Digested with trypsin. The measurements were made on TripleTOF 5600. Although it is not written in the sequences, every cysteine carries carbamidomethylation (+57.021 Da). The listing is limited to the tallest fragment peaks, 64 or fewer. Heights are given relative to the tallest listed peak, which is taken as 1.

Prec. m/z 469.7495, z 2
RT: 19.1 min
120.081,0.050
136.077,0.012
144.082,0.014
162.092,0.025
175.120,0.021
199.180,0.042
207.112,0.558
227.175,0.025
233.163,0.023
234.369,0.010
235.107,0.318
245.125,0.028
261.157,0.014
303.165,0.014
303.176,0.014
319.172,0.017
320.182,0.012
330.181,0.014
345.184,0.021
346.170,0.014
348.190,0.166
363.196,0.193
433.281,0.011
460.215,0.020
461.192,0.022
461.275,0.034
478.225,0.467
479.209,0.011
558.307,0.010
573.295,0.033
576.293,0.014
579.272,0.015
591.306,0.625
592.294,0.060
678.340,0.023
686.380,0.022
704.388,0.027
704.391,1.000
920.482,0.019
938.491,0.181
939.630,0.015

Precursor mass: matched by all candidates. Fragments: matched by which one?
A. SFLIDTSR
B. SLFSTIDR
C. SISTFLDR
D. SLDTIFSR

The answer is SFLIDTSR, option A. Tally of matched b and y ions: 9 for A, 3 for B, 1 for C and 1 for D.

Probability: 99%
Fragment annotation: {"120.081": "imm. F", "175.120": "y1", "199.180": "int. LI-CO", "207.112": "a2", "227.175": "int. LI", "233.163": "int. FL-CO", "235.107": "b2", "245.125": "y2-NH3", "261.157": "int. FL", "330.181": "b3-H2O", "345.184": "y3-H2O", "346.170": "y3-NH3", "348.190": "b3", "363.196": "y3", "433.281": "a4", "460.215": "y4-H2O", "461.192": "y4-NH3", "461.275": "b4", "478.225": "y4", "573.295": "y5-H2O", "576.293": "b5", "591.306": "y5", "686.380": "y6-H2O", "704.391": "y6", "938.491": "prec"}